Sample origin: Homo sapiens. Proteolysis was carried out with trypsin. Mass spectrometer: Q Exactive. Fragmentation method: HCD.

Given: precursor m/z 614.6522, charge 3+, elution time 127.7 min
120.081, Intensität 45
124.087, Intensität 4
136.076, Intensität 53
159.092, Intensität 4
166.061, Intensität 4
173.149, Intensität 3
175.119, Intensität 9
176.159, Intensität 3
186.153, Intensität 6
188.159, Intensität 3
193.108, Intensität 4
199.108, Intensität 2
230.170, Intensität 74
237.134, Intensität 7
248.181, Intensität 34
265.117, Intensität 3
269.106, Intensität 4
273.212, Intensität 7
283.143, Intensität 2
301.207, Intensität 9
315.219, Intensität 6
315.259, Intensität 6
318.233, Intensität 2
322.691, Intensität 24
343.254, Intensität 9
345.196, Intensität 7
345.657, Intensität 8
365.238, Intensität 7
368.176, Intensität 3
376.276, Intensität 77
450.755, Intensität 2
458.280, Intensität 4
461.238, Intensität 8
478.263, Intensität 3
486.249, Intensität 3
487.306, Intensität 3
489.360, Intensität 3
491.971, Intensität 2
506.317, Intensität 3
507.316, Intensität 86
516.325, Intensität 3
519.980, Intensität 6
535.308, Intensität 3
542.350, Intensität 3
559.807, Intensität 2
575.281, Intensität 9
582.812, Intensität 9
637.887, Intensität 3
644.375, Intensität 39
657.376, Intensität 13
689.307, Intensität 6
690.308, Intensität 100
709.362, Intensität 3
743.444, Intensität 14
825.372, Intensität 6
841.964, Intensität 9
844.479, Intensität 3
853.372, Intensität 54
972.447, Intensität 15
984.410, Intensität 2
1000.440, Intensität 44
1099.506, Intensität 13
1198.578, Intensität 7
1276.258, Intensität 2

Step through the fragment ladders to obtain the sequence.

The precursor is at m/z 614.6522, its charge is 3+, and its neutral mass is 1840.935 Da.

In the y series, reading runs from the C-terminus and begins at water plus a proton (19.018):
y1 376.276: +357.258 = K(+229.16)
y2 507.316: +131.040 = M
y3 644.375: +137.059 = H
y4 743.444: +99.069 = V
Mass difference, last y ion to MH+: 1098.50 = a stretch of undetermined residues

The b series goes from the N-terminus, and its starting value is a proton (1.007):
b1 301.207: +300.200 = A with the terminal +229.16
b2 461.238: +160.031 = C(+57.02)
b3 575.281: +114.043 = N
b4 690.308: +115.027 = D
b5 853.372: +163.064 = Y
b6 1000.440: +147.068 = F
b7 1099.506: +99.066 = V
b8 1198.578: +99.072 = V
From the end of the b ladder to the whole peptide (MH+, less water): 625.35 = a stretch of undetermined residues

The peptide (+229.16)-AC(+57.02)NDYFVVHMK(+229.16) is the match, with a theoretical mass of 1840.937 Da.

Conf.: confident, 99%
Labelled peaks:
F immonium 120.081
Y immonium 136.076
whole tag 230.170
VH internal 237.134
HM internal 269.106
a1+ 273.212
b1+ 301.207
y3++ 322.691
VHM internal 368.176
y1+ 376.276
b2+ 461.238
y2+ 507.316
b3+ 575.281
y3+ 644.375
b4+ 690.308
y4+ 743.444
a5+ 825.372
b5+ 853.372
a6+ 972.447
b6+ 1000.440
b7+ 1099.506
b8+ 1198.578